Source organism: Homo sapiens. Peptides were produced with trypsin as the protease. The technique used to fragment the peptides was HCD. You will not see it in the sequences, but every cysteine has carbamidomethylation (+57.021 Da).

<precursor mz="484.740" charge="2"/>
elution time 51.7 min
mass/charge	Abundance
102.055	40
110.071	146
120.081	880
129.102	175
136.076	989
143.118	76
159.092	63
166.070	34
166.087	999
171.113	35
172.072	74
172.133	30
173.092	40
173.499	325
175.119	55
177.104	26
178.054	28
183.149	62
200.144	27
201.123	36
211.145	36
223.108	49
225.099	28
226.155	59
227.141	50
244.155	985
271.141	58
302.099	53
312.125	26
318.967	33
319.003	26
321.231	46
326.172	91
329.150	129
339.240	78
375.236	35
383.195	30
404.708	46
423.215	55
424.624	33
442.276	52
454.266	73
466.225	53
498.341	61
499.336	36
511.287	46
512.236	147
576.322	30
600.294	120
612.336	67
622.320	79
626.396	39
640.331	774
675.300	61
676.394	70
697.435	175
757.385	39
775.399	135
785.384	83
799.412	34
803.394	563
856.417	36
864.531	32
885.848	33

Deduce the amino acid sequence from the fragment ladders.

With a charge of 2+, the precursor at m/z 484.740 amounts to 967.465 Da as a neutral molecule.

b ladder from the N-terminus, baseline proton = 1.007:
b2 226.155: +225.148 = a gap that could be K + P
b3 339.240: +113.085 = L/I
b4 454.266: +115.026 = D
b5 511.287: +57.021 = G
b6 640.331: +129.044 = E
b7 803.394: +163.063 = Y
Subtract the last b ion from the whole peptide (MH+, less water): 147.07 = F

Combined: <225.148>LDGEYF. These steps give only the mass of each gap. L stands for leucine or isoleucine, which have the same mass.

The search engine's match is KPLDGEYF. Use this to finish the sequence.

KP accounts for the 225.148 gap (calc. 225.148).
Total: 967.465 Da calculated, 967.465 Da from the precursor.

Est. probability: 0.99
Marked peaks:
102.055 → imm E
120.081 → imm F
136.076 → imm Y
166.087 → y1
183.149 → internal-PL-28
211.145 → internal-PL
226.155 → b2
302.099 → internal-DGE
321.231 → b3-18
326.172 → internal-PLD
329.150 → y2
339.240 → b3
383.195 → internal-PLDG
454.266 → b4
511.287 → b5
512.236 → internal-PLDGE
612.336 → a6
622.320 → b6-18
640.331 → b6
675.300 → internal-PLDGEY
775.399 → a7
785.384 → b7-18
803.394 → b7